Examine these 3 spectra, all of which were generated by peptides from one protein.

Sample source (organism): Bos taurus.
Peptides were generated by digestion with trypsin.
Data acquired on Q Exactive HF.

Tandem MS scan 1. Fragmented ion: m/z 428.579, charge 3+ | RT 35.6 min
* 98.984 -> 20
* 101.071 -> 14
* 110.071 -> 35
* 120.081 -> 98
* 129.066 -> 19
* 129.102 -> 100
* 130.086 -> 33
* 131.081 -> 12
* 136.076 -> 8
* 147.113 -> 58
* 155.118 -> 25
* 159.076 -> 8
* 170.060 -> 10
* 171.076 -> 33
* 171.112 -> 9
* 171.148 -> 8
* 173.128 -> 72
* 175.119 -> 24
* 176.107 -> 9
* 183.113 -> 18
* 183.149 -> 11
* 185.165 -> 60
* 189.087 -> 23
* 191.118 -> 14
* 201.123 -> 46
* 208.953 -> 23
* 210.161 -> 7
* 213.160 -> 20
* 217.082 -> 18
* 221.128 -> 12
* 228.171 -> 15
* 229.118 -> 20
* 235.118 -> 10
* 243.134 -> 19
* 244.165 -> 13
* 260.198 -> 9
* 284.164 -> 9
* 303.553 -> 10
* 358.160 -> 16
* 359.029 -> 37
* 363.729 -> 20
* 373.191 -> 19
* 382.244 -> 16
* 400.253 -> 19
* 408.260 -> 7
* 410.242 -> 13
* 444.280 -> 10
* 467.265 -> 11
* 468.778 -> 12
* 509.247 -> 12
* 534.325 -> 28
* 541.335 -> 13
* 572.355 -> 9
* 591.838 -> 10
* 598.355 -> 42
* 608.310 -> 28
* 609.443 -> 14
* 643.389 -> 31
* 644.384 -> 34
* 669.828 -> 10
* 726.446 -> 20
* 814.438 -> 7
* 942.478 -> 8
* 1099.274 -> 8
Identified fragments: 129.10 -> y1-H2O, 130.09 -> y1-NH3, 147.11 -> y1, 189.09 -> a2, 217.08 -> b2, 260.20 -> y2, 358.16 -> int. DLE, 363.73 -> y7++, 382.24 -> int. VKGP, 444.28 -> y4, 468.78 -> y9-H2O++, 534.33 -> y10++, 541.34 -> y5, 591.84 -> y11++, 598.36 -> y6, 726.45 -> y7
Candidate peptides:
1. TDLEVKGPPSIK (99%)

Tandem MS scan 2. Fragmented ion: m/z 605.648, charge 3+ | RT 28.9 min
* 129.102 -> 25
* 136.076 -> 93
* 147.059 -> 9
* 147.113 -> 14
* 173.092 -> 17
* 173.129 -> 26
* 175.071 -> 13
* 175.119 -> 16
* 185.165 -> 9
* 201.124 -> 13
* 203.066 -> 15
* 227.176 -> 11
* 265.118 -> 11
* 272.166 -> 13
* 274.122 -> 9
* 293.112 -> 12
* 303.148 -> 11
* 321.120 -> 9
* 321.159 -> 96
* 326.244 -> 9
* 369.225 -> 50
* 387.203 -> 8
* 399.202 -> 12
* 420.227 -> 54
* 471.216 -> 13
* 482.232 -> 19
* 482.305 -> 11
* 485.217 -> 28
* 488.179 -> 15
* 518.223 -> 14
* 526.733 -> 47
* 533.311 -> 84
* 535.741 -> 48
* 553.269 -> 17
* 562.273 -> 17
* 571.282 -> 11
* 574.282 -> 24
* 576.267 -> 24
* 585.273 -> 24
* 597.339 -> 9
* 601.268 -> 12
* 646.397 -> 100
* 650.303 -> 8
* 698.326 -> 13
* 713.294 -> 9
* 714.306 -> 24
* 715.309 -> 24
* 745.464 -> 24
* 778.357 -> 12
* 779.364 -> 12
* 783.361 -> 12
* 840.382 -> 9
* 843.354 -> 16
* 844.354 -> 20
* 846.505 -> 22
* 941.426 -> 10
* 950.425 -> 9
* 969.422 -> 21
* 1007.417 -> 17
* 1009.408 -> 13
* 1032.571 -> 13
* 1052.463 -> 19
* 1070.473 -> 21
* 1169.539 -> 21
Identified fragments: 129.10 -> y1-H2O, 147.11 -> y1, 173.09 -> b3++, 173.13 -> int. TV-CO, 201.12 -> int. TV, 227.18 -> int. IL, 274.12 -> int. VC(pam), 303.15 -> y2-H2O, 321.16 -> y2, 326.24 -> int. VIL, 387.20 -> int. LVC(pam), 420.23 -> y3, 482.23 -> b4, 485.22 -> b9++, 526.73 -> b10-H2O++, 533.31 -> y4, 535.74 -> b10++, 553.27 -> b5, 576.27 -> b11-H2O++, 585.27 -> b11++, 646.40 -> y5, 745.46 -> y6, 783.36 -> b7, 840.38 -> b8, 846.51 -> y7, 941.43 -> a9, 969.42 -> b9, 1032.57 -> y9, 1052.46 -> b10-H2O, 1070.47 -> b10, 1169.54 -> b11
Candidate peptides:
1. KSEHATEGETVILVC(pam)K (99%)

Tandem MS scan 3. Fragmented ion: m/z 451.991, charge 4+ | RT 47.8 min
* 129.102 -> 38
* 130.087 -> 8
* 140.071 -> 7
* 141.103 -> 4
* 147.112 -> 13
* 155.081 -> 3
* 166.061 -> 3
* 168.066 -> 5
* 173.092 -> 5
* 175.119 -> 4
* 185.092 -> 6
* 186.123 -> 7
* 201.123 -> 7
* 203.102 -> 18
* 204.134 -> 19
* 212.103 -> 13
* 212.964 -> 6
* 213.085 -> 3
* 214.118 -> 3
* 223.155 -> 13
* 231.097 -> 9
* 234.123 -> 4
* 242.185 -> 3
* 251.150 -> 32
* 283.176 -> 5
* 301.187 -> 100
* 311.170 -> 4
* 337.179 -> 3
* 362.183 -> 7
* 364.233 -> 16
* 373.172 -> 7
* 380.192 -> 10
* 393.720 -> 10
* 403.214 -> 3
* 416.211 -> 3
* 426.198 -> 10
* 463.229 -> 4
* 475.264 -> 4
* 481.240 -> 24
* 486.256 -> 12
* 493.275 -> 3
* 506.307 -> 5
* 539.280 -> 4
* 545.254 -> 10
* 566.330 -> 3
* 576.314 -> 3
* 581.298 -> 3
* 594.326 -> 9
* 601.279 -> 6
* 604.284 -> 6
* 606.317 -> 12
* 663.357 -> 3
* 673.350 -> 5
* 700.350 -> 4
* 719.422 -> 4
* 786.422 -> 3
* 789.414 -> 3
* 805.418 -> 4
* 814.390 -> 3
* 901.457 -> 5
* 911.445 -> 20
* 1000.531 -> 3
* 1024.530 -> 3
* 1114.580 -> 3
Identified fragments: 129.10 -> y1-H2O, 130.09 -> y1-NH3, 147.11 -> y1, 155.08 -> int. PG, 186.12 -> y2-H2O, 203.10 -> a2, 204.13 -> y2, 212.10 -> int. PN, 213.09 -> b2-H2O, 214.12 -> int. NV, 223.16 -> int. LH-CO, 231.10 -> b2, 242.19 -> int. LK, 251.15 -> int. LH, 283.18 -> y3-H2O, 301.19 -> y3, 311.17 -> int. PNV, 337.18 -> y6++, 362.18 -> int. ELH-H2O, 364.23 -> int. LHI, 373.17 -> int. KED, 380.19 -> int. ELH, 393.72 -> y7++, 403.21 -> b7++, 416.21 -> y4, 426.20 -> int. PNVD, 463.23 -> b4-H2O, 481.24 -> b4, 486.26 -> int. DLKE, 493.28 -> int. ELHI, 539.28 -> int. PNVDL, 545.25 -> y5, 566.33 -> a5, 576.31 -> b5-H2O, 594.33 -> b5, 606.32 -> y11++, 673.35 -> y6, 805.42 -> b7, 901.46 -> y8, 1000.53 -> y9, 1114.58 -> y10
Candidate peptides:
1. TELHIPNVDLKEDPGK (99%)

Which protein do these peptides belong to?
Basigin (BSG, A0AAA9SSZ2).

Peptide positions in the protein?
TDLEVKGPPSIK (146-157), KSEHATEGETVILVCK (161-176), TELHIPNVDLKEDPGK (216-231).

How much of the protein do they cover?
Of the 320 residues in the protein, the peptides cover 44, or 14%.